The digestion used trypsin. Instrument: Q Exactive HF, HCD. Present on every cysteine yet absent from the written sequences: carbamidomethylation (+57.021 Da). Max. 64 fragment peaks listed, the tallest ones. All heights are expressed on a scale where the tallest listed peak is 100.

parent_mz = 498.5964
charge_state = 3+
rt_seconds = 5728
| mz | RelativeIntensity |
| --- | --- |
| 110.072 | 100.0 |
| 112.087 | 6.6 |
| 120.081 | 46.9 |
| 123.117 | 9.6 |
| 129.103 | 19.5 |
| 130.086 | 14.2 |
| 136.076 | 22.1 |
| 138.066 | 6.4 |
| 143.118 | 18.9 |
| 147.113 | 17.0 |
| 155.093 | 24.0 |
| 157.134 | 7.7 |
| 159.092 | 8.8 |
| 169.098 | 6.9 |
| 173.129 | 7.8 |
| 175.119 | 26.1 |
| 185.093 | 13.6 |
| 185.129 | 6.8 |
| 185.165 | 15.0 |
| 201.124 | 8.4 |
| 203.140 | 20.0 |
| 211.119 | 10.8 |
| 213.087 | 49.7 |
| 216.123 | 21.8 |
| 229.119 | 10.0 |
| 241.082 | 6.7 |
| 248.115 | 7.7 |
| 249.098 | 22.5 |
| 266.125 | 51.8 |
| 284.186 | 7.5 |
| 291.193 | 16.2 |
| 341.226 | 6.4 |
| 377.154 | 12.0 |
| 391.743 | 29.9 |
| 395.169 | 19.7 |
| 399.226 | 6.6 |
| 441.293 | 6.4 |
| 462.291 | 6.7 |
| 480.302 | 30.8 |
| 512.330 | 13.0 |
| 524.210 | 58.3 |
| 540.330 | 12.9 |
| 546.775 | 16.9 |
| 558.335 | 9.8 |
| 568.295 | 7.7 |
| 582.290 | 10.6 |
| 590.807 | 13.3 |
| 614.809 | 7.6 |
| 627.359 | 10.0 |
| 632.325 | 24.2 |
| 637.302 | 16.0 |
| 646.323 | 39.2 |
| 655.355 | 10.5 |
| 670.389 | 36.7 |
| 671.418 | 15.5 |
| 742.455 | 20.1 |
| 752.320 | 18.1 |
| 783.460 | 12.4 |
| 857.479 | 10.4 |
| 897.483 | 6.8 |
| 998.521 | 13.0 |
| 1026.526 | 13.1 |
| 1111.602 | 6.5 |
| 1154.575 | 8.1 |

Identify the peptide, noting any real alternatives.
HQEELDALRAQLA
ID confidence: 0.99

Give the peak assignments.
mz,ion
110.072,immonium H
524.210,b4
266.125,b2
646.323,b11++
249.098,b2-NH3
742.455,y7
203.140,y2
395.169,b3
752.320,b6
546.775,b9++
637.302,b5
671.418,y6
377.154,b3-H2O
582.290,b10++
857.479,y8
558.335,y5
248.115,b2-H2O
185.129,y2-H2O
112.087,immonium R-NH3

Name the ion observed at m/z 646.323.
You are looking at b11++ at m/z 646.323, which corresponds to the first 11 residues (HQEELDALRAQ), charge 2+.

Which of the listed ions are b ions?
b2, b3, b4, b5, b6, b9, b10 and b11.

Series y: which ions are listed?
y2, y5, y6, y7 and y8.